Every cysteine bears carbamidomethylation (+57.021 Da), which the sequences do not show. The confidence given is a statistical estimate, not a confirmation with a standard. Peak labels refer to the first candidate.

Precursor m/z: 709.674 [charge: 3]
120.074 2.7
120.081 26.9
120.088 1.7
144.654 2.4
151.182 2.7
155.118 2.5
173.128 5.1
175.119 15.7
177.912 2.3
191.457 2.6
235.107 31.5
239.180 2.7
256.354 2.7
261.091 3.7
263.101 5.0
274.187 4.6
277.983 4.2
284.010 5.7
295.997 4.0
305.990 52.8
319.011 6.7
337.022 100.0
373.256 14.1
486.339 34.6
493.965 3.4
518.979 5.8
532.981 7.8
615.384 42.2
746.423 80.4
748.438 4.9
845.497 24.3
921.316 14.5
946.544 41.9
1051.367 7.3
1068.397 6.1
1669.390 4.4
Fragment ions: 746.423 is y6, 615.384 is y5, 946.544 is y8, 486.339 is y4, 235.107 is a2, 120.081 is imm F, 845.497 is y7, 175.119 is y1, 921.316 is b8, 373.256 is y3, 1051.367 is b9-17, 1068.397 is b9, 263.101 is b2, 274.187 is y2, 261.091 is int. ME
Top hit: DFGNNEEDFLTVMEIVVR (confidence 99%)
Chemical formula: C93H143N23O32S; Calculated monoisotopic mass: 2125.9990 Da; Cleavages seen: 11 of 17; Protein: Putative serine/threonine-protein phosphatase 4 regulatory subunit 1-like (PPP4R1L, Q9P1A2); Order taken from the database: D1-F2, G3-D8

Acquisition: The biological material was derived from Homo sapiens. Cleavage enzyme: trypsin. The peptide ions were fragmented by HCD.